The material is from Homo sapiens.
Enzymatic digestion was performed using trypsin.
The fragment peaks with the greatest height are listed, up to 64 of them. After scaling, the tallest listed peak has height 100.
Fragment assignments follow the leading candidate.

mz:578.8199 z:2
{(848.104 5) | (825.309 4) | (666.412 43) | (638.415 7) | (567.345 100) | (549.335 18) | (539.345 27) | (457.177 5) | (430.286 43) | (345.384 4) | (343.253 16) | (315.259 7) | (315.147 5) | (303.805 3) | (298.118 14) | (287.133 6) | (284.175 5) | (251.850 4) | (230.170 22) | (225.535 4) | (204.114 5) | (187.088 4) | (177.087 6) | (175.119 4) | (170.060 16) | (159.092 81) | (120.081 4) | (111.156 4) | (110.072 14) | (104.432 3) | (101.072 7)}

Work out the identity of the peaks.
567.345 -> b3 | 159.092 -> immonium W | 666.412 -> b4 | 430.286 -> b2 | 539.345 -> a3 | 230.170 -> tag ion | 549.335 -> b3-H2O | 343.253 -> b1 | 110.072 -> immonium H | 638.415 -> a4 | 315.259 -> a1 | 101.072 -> immonium Q | 177.087 -> y2 | 287.133 -> y3-H2O | 315.147 -> int. WQ

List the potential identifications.
(+229.16)-ISHVWQSA
Certainty: 0.95